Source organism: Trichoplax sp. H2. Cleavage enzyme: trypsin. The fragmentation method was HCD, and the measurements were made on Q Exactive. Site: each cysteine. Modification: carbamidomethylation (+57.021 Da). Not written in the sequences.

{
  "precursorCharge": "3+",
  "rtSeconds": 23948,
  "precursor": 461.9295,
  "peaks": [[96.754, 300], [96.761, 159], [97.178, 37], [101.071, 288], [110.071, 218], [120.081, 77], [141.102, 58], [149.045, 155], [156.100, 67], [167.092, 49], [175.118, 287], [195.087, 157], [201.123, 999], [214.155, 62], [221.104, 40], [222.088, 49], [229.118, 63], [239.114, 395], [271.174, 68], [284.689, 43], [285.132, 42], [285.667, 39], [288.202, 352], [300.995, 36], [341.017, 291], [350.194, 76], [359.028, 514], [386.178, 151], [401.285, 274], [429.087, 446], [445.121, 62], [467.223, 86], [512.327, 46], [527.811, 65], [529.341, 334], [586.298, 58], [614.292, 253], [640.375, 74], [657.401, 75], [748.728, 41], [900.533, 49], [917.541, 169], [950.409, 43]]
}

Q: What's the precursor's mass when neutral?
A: With 1.00728 as the proton mass, (m/z − 1.00728) × 3 = 1382.767 Da.

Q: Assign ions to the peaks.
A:
m/z 101.07: Q immonium
m/z 110.07: H immonium
m/z 120.08: F immonium
m/z 175.12: y1
m/z 201.12: a2
m/z 221.10: int(TH-H2O)
m/z 229.12: b2
m/z 239.11: int(TH)
m/z 271.17: y2-NH3
m/z 285.13: int(HF)
m/z 288.20: y2
m/z 386.18: int(THF)
m/z 401.29: y3
m/z 467.22: b4
m/z 527.81: y8++
m/z 529.34: y4
m/z 586.30: a5
m/z 614.29: b5
m/z 640.38: y5-NH3
m/z 657.40: y5
m/z 900.53: y7-NH3
m/z 917.54: y7

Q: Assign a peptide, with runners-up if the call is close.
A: DITHFIQQILR
Confidence: confident

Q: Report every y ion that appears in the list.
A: y1, y2, y3, y4, y5, y7 and y8.